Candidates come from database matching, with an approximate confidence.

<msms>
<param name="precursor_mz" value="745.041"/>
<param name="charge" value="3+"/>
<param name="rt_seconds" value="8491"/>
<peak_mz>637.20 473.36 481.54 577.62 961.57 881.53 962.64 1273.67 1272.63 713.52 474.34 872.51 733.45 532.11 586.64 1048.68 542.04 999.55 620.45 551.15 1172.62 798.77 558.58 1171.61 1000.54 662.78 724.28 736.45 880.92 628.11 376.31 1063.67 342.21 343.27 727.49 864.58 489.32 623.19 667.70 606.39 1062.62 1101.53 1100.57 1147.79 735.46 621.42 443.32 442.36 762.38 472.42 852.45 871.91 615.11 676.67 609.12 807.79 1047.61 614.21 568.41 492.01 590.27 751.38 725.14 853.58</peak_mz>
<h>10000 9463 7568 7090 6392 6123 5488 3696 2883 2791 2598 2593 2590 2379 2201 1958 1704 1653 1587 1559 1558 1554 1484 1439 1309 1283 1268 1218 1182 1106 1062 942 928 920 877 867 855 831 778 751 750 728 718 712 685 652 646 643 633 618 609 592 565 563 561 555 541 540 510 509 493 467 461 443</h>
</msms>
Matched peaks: [(376.31, "y1"), (473.36, "y2"), (620.45, "y3"), (735.46, "y4"), (864.58, "y5"), (961.57, "y6"), (481.54, "y6++"), (1062.62, "y7"), (532.11, "y7++"), (751.38, "b5"), (852.45, "b6"), (999.55, "b7"), (1100.57, "b8"), (551.15, "b8++"), (1171.61, "b9"), (586.64, "b9++"), (1272.63, "b10"), (637.20, "b10++"), (558.58, "y8-H2O++"), (542.04, "b8-H2O++"), (577.62, "b9-H2O++"), (628.11, "b10-H2O++"), (880.92, "b14++ or y14++"), (621.42, "y3 13C"), (1000.54, "b7 13C")]
Plausible peptides:
1. (tmt)-EDGGYTFTATPEDFPK(tmt) (99%)
Modified residues: a TMT 6/10/11-plex tag on the N-terminus and a TMT 6/10/11-plex tag on K16
Molecular formula: C96[13C]8H151N19[15N]2O33
Monoisotopic mass: 2232.0992 Da
Cleavages seen: 11 of 15
Neutral mass: 2232.101 Da

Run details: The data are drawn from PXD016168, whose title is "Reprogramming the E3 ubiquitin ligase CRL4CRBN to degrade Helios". Organism(s): Homo sapiens. Sample conditions: run type: fraction series; strain: Jurkat; material: cells; health: T-cell acute lymphoblastic leukemia cell line; time: 4 hours; tmt channels: vehicle (DMSO) x3, ALV1 1 µM, ALV2 1 µM; fraction: 13. The peptides come from proteins digested with trypsin. MS/MS on Orbitrap Fusion Lumos, fragmentation by CID. The fragment scans are low resolution (about ±0.5 m/z).